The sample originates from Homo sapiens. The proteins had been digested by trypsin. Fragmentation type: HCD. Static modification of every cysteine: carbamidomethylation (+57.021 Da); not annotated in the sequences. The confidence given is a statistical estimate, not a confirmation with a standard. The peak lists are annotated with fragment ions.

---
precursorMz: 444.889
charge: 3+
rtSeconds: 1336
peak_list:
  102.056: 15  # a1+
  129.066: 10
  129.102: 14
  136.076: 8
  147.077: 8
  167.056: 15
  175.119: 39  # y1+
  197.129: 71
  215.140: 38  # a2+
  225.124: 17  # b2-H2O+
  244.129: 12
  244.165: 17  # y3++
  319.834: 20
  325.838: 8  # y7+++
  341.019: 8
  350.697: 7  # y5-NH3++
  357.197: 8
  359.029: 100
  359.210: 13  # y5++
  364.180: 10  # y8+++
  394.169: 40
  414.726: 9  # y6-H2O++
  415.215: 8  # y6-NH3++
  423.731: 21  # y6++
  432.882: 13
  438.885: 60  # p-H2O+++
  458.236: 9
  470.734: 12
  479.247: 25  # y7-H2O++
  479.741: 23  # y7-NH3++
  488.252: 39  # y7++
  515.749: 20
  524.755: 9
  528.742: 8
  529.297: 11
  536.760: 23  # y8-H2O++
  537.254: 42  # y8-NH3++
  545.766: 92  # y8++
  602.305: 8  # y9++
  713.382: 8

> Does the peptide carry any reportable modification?
Negative.

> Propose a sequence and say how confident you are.
ELDEETERRR
ID confidence: firm, 99%